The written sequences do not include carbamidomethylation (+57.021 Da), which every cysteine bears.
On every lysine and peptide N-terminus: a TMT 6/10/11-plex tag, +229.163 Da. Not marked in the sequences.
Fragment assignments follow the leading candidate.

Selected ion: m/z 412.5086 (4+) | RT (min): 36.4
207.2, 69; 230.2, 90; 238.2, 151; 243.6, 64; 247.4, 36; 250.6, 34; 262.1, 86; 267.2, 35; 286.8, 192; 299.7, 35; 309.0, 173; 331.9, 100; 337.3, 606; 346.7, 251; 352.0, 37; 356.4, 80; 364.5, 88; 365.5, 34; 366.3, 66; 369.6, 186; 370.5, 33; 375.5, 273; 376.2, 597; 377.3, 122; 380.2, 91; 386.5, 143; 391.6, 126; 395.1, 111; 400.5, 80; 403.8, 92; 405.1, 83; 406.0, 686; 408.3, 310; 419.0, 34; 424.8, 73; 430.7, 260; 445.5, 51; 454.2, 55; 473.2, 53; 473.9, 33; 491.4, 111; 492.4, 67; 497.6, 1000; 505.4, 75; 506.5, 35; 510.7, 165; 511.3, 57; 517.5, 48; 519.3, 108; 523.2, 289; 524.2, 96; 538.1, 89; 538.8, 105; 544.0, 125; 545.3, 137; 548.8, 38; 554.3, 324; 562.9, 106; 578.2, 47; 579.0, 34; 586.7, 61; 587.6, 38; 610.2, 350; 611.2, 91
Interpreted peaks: 286.8 (b3²⁺), 376.2 (y1), 377.3 (y1+i), 408.3 (precursor-H2O⁴⁺), 519.3 (b7²⁺), 523.2 (y2), 524.2 (y2+i), 562.9 (b8²⁺), 610.2 (y3), 611.2 (y3+i)
Interpretation: RADRVPISFK
Reliability: 95%
Chemical formula: C69[13C]8H129N19[15N]2O18
Precursor mass error: +1.2 ppm
Cleavages seen: 4 of 9
Protein match: Trafficking protein particle complex subunit 11 (Trappc11, B2RXC1)
Species: Mus musculus
Order not fixed by the main ion series: R1-D3, R4-I7

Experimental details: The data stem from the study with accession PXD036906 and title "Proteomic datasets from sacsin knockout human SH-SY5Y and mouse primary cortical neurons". Sample origin: Mus musculus. Proteolysis: trypsin. The method of fragmentation was CID. Low-resolution MS/MS; allow 0.5 m/z on fragment masses.